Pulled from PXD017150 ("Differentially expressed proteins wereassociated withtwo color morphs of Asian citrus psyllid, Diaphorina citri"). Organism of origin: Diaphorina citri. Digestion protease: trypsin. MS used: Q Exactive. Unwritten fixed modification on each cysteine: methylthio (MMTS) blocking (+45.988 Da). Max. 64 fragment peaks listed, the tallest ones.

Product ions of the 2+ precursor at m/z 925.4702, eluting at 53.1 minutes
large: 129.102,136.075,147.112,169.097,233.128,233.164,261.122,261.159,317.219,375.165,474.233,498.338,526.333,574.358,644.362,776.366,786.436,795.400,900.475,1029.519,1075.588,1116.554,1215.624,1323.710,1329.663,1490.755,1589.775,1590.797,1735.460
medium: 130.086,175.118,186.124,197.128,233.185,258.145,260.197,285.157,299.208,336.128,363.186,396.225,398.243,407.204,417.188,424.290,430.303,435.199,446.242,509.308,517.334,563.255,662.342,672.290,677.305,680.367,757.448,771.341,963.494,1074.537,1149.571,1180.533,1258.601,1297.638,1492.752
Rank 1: FLPYNVSENPDGSIGIK [0.99]
Mods: none | Elemental formula: C84H128N20O27 | Matched intensity: 59% | Bond coverage: 13 of 16 | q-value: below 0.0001 | Source protein: Heat shock 70 kDa protein 4 (LOC103510885, A0A3Q0IWK1) | Protein positions: 89-105 | Taxon: Diaphorina citri | Observed mass: 1848.926 Da
Marked peaks:
y1: 147.112
y2: 260.197
y3: 317.219
y4: 430.303
y5: 517.334
y6: 574.358
y8: 786.436
y9: 900.475
y10: 1029.519
y11: 1116.554
y12: 1215.624
y13: 1329.663
y15: 1589.775
y15++: 795.400
b2: 261.159
y1-H2O: 129.102
y1-NH3: 130.086
y3-H2O: 299.208
a2: 233.164
internal PY-CO: 233.128
internal GSI: 258.145
internal PY: 261.122
internal PYN: 375.165
internal PYNV: 474.233
imm(Y): 136.075